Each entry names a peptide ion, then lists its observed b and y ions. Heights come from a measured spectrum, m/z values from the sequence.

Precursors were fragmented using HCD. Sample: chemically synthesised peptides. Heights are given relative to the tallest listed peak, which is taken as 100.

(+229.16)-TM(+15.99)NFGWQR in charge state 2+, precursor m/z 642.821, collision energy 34
(175.119,100) "y(1)"
(303.178,9) "y(2)"
(331.218,33) "b(1)"
(478.253,5) "b(2)"
(489.257,3) "y(3)"
(546.278,11) "y(4)"
(592.296,10) "b(3)"
(693.347,8) "y(5)"
(739.365,7) "b(4)"
(796.386,20) "b(5)"
(807.390,8) "y(6)"
(982.465,9) "b(6)"
(1110.524,5) "b(7)"

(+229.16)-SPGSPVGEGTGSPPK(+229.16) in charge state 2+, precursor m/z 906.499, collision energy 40
(317.202,60) "b(1)"
(376.276,67) "y(1)"
(414.255,7) "b(2)"
(471.276,13) "b(3)"
(473.328,41) "y(2)"
(558.308,35) "b(4)"
(570.381,100) "y(3)"
(655.361,3) "b(5)"
(657.413,11) "y(4)"
(714.435,10) "y(5)"
(748.401,1) "y(14)^2"
(754.430,12) "b(6)"
(811.451,5) "b(7)"
(815.482,5) "y(6)"
(872.504,11) "y(7)"
(940.494,7) "b(8)"
(997.515,3) "b(9)"
(1001.547,3) "y(8)"
(1058.568,9) "y(9)"
(1098.563,3) "b(10)"
(1155.584,3) "b(11)"
(1157.636,2) "y(10)"
(1242.616,5) "b(12)"
(1254.689,5) "y(11)"
(1495.795,3) "y(14)"

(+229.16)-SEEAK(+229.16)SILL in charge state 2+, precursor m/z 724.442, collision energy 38
(245.186,4) "y(2)"
(317.202,12) "b(1)"
(446.245,18) "b(2)"
(502.295,27) "b(5)^2"
(545.811,90) "b(6)^2"
(575.287,23) "b(3)"
(602.353,100) "b(7)^2"
(646.325,14) "b(4)"
(658.895,70) "b(8)^2"
(802.560,7) "y(5)"
(873.597,9) "y(6)"
(1002.640,5) "y(7)"
(1003.582,3) "b(5)"
(1090.615,2) "b(6)"
(1131.682,6) "y(8)"